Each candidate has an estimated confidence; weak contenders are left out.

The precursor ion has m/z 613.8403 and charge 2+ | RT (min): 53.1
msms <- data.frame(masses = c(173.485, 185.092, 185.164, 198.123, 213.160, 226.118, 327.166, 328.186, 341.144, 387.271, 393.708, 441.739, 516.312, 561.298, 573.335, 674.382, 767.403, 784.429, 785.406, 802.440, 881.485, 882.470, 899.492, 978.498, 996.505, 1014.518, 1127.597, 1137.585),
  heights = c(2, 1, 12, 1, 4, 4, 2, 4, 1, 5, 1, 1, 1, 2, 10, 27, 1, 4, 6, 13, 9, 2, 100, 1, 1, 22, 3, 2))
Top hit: VLDPQTGEVRL
Certainty: confident
Chemical formula: C53H91N15O18
Monoisotopic mass: 1225.6667 Da
Share of listed intensity explained: 96%
Backbone bonds with an ion: 8 of 10
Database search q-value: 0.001
Protein match: Homeobox protein SIX5 (SIX5, Q8N196)
Neutral mass: 1225.666 Da
Residues whose order the peaks leave open: V9-L11
Labelled peaks: y3 387.27; y4 516.31; y5 573.34; y6 674.38; y7 802.44; y8 899.49; y9 1014.52; y10 1127.60; b2 213.16; b3 328.19; y7-H2O 784.43; y7-NH3 785.41; y8-H2O 881.49; y8-NH3 882.47; y8-NH3(2+) 441.74; y9-H2O 996.51; a2 185.16; internal-PQ-CO 198.12; internal-PQ 226.12; internal-PQT 327.17; internal-DPQ 341.14

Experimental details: In terms of species, the sample is from Homo sapiens. Sample conditions: run type: fraction series; strain: SK-N-MC expressing HLA-A*02:01; material: cells; health: Ewing sarcoma; treatment: untreated; extract: HLA class I peptides (bb7.2 immunoprecipitation); fraction: 8. These peptides were analyzed without prior protease digestion. Source instrument: Orbitrap Fusion.